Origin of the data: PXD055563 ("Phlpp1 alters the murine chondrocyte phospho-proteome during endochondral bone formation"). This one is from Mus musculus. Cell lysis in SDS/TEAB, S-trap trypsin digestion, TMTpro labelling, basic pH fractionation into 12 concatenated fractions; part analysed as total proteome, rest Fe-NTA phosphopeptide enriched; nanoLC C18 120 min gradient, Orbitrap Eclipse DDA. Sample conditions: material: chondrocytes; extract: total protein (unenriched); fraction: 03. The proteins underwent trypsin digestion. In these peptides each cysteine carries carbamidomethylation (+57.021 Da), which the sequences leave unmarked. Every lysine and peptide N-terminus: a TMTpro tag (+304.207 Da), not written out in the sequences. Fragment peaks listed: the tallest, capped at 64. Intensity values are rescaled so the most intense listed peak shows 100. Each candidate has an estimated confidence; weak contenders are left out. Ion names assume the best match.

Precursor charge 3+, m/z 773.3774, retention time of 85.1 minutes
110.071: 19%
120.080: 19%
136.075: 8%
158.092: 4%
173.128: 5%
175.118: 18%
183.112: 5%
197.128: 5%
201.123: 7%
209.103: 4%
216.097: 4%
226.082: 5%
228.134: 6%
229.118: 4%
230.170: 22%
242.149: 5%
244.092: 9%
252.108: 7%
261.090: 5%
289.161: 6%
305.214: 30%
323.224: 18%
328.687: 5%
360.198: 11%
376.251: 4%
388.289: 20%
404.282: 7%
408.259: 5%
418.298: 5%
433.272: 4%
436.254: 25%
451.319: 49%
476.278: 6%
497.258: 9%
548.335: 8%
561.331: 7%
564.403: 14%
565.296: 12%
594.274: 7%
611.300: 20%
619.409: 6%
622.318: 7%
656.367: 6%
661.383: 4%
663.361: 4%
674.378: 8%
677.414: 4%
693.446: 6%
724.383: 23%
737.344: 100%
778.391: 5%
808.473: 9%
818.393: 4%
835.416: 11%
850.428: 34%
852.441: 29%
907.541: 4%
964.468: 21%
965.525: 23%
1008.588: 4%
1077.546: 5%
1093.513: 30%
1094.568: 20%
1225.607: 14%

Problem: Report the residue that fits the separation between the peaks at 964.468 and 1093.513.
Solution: The observed gap, 129.045, agrees with the residue mass of glutamate (E), 129.043.

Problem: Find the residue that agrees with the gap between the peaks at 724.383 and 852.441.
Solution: Here the gap is 128.058, a match for glutamine (Q) with its residue mass of 128.059.

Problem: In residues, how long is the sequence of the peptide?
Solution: 17 residues.

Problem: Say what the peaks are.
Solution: 175.118 y1 +R | 289.161 y2 +N | 360.198 y3 +A | 497.258 y4 +H | 611.300 y5 +N | 724.383 y6 +L | 852.441 y7 +Q | 965.525 y8 +I | 1094.568 y9 +E | 1225.607 y10 +M | 436.254 b1 +M | 565.296 b2 +E | 622.318 b3 +G | 737.344 b4 +D | 850.428 b5 +L | 964.468 b6 +N | 1093.513 b7 +E | 158.092 y1-NH3 | 594.274 y5-NH3 | 835.416 y7-NH3 | 1077.546 y9-NH3 | 408.259 a1 | 201.123 int(DL-CO) | 209.103 int(HA) | 216.097 int(NE-CO) | 226.082 int(NE-H2O) | 228.134 int(LN) | 229.118 int(DL) | 242.149 int(IQ) | 244.092 int(NE) | 252.108 int(NH) | 261.090 int(EM) | 110.071 immonium H | 305.214 whole tag

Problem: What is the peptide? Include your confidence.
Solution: MEGDLNEMEIQLNHANR
Estimated probability: 99%